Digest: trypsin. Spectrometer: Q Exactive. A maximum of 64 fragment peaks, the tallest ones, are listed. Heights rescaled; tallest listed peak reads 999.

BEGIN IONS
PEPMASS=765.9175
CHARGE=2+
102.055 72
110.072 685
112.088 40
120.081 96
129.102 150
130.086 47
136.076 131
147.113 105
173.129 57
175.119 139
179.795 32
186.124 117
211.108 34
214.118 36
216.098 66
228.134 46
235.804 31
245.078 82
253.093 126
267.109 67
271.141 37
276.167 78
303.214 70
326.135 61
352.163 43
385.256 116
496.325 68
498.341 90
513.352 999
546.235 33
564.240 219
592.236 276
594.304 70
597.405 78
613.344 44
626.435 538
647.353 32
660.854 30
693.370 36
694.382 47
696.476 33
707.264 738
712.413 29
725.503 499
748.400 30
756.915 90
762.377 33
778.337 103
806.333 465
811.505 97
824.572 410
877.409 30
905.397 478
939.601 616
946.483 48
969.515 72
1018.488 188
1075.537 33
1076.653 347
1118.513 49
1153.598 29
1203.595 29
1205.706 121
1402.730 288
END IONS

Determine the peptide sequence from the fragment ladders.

The neutral mass is 1529.820 Da for the 2+ precursor at m/z 765.9175.

y ladder, starting at 19.018 for water plus a proton, read from the C-terminus:
y1 147.113: +128.095 = K
y2 303.214: +156.101 = R
y4 513.352: +210.138 = a gap that fits L/I + P (order open)
y5 626.435: +113.083 = L/I
y6 725.503: +99.068 = V
y7 824.572: +99.069 = V
y8 939.601: +115.029 = D
y9 1076.653: +137.052 = H
y10 1205.706: +129.053 = E
Remainder from the last y ion to MH+: 325.12 = a stretch of undetermined residues

Starting from a proton (1.007), the b series reads from the N-terminus:
b ion 211.108: +210.101 = a stretch of undetermined residues
b ion 326.135: +115.027 = D
b ion 592.236: +266.101 = a gap that fits E + H (order open)
b ion 707.264: +115.028 = D
b ion 806.333: +99.069 = V
b ion 905.397: +99.064 = V
b ion 1018.488: +113.091 = L/I

Result: (210.101 Da)DEHDVVL(210.138 Da)RK, incomplete where a mass is shown. Any L could be I.

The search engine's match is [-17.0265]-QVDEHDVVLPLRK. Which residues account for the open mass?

The gap of 210.101 is [-17.0265]-QV, calculated 210.100.
The gap of 210.138 is PL, calculated 210.137.
Whole peptide: calculated 1529.820 Da, measured 1529.820.

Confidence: 99%
Fragment assignments: immonium E (102.055); immonium H (110.072); immonium R-17 (112.088); y1-18 (129.102); y1-17 (130.086); y1 (147.113); b2 (211.108); internal DE (245.078); internal HD (253.093); internal EH (267.109); y2 (303.214); b3 (326.135); internal HDV (352.163); y4-17 (496.325); y4 (513.352); a5 (564.240); b5 (592.236); y5 (626.435); b6 (707.264); y6 (725.503); prec-18(2+) (756.915); a7 (778.337); b7 (806.333); y7 (824.572); a8 (877.409); b8 (905.397); y8 (939.601); b9 (1018.488); y9 (1076.653); y10 (1205.706)